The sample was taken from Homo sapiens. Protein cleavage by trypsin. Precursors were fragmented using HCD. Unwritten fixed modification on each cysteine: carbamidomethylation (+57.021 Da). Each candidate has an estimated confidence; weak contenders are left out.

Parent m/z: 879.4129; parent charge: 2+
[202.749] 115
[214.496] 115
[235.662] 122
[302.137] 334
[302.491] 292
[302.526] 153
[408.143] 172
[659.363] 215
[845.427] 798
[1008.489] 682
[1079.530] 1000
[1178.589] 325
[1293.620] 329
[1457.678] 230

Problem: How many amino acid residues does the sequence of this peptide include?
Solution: It contains 15 residues.

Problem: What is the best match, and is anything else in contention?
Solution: TAEYDVAYGESHLFR
How sure: high, 99%

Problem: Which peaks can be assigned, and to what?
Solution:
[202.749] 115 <?>
[214.496] 115 <?>
[235.662] 122 <?>
[302.137] 334 <b3>
[302.491] 292 <?>
[302.526] 153 <?>
[408.143] 172 <int EYD>
[659.363] 215 <y5>
[845.427] 798 <y7>
[1008.489] 682 <y8>
[1079.530] 1000 <y9>
[1178.589] 325 <y10>
[1293.620] 329 <y11>
[1457.678] 230 <?>

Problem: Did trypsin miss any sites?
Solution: There are none.